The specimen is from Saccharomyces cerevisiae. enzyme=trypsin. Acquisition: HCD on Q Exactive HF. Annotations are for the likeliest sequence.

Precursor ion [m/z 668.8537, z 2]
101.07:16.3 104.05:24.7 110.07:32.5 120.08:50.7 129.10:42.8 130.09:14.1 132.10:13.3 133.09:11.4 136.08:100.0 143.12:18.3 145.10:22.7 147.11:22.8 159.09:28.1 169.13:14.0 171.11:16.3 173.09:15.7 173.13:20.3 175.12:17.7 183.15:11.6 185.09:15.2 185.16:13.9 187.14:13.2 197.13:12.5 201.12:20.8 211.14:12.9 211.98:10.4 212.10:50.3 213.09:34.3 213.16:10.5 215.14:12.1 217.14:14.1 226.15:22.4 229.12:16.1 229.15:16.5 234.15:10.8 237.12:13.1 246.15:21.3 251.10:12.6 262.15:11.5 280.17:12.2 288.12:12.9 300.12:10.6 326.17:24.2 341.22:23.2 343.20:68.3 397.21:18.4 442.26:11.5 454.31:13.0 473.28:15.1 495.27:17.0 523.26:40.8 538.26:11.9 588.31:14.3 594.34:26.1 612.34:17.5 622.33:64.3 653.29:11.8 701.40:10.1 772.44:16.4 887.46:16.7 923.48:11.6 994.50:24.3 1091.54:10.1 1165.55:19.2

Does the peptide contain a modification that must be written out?
No.

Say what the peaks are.
132.10 is y_1 | 246.15 is y_2 | 343.20 is y_3 | 201.12 is b_2 | 523.26 is b_5 | 622.33 is b_6 | 923.48 is b_9 | 994.50 is b_10 | 229.12 is y_2-NH3 | 326.17 is y_3-NH3 | 397.21 is y_4-NH3 | 173.13 is a_2 | 495.27 is a_5 | 594.34 is a_6 | 101.07 is imm Q | 110.07 is imm H | 120.08 is imm F

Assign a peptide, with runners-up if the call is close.
SIQGHVPGFAPNL
Certainty: 99%
Alternative assignments: none

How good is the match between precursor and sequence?
theoretical_mz=668.8540; error=-0.5 ppm.

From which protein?
C-1-tetrahydrofolate synthase, cytoplasmic (ADE3, P07245), residues 25 to 37.

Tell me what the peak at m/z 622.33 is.
The peak at m/z 622.33 is b_6: the first 6 residues (SIQGHV), charge 1+.

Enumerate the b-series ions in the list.
b2, b5, b6, b9 and b10.